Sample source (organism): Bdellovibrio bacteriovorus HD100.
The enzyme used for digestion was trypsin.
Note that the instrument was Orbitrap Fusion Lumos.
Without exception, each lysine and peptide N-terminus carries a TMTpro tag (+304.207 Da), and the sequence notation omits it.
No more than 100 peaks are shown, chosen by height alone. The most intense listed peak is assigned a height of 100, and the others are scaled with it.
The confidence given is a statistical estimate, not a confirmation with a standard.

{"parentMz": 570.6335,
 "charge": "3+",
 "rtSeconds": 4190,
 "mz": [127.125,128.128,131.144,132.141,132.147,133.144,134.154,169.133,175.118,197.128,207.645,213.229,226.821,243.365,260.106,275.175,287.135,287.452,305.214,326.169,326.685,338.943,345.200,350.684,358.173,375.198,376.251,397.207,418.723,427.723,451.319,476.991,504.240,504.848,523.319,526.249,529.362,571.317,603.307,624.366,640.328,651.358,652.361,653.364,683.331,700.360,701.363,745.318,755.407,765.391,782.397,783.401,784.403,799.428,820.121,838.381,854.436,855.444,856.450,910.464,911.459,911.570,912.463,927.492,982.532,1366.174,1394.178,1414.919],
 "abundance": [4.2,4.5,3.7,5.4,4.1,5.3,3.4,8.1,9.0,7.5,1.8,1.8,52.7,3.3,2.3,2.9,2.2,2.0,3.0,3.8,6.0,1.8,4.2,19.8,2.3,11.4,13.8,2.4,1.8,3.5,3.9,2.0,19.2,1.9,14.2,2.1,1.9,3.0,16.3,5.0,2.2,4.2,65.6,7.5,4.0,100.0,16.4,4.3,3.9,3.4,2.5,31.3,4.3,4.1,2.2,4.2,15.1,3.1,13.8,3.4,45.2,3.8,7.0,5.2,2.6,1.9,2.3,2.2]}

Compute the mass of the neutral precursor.
Multiplying (m/z − 1.00728) by 3 gives a neutral mass of 1708.879 Da.

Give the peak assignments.
175.118 is y(1) | 375.198 is y(3) | 504.240 is y(4) | 603.307 is y(5) | 700.360 is y(6) | 350.684 is y(6)^2 | 799.428 is y(7) | 856.450 is y(8) | 927.492 is y(9) | 376.251 is b(1) | 523.319 is b(2) | 652.361 is b(3) | 783.401 is b(4) | 854.436 is b(5) | 911.459 is b(6) | 287.135 is y(2)-NH3 | 358.173 is y(3)-NH3 | 683.331 is y(6)-NH3 | 782.397 is y(7)-NH3 | 910.464 is y(9)-NH3 | 765.391 is b(4)-H2O | 624.366 is a(3) | 755.407 is a(4) | 855.444 is parent^2 | 169.133 is int(VP-CO) | 197.128 is int(VP) | 260.106 is int(MAG) | 326.169 is int(PVE) | 397.207 is int(PVEA) | 526.249 is int(PVEAE) | 305.214 is cleaved tag | 127.125 is reporter | 128.128 is reporter | 131.144 is reporter | 132.141 is reporter | 132.147 is reporter | 133.144 is reporter | 134.154 is reporter | 653.364 is b(3) 13C | 701.363 is y(6) 13C | 784.403 is b(4) 13C | 912.463 is b(6) 13C

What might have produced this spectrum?
AFEMAGVPVEAER
Certainty: confident